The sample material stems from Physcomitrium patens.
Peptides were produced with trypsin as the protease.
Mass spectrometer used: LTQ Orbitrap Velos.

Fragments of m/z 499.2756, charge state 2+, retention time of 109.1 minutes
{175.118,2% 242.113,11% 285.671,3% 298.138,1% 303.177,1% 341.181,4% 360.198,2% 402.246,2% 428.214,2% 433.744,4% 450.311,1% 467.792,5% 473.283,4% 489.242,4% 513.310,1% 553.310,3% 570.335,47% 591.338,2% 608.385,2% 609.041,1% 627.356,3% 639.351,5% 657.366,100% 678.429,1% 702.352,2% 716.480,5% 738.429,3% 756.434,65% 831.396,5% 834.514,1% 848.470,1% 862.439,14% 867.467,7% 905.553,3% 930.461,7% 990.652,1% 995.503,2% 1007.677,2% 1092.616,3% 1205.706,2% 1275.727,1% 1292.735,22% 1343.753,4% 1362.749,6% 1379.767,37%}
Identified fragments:
  175.118 y1 +R
  303.177 y2 +Q
  402.246 y3 +V
  473.283 y4 +A
  570.335 y5 +P
  285.671 y5++
  657.366 y6 +S
  756.434 y7 +V
  242.113 b2 +[+42.0106]-AQ
  341.181 b3 +V
  428.214 b4 +S
  553.310 y5-NH3
  639.351 y6-H2O
  738.429 y7-H2O
  867.467 y8-NH3
  433.744 y8-H2O++
ID: [+42.0106]-AQVSPAVQR - 99%
Mods: acetylation on the N-terminus
Formula: C42H72N14O14
Matched intensity: 64%
Cleavages seen: 7 of 8
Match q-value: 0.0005
Protein's organism: Physcomitrium patens
Neutral mass: 996.537 Da
Order not fixed by the main ion series: A1-Q2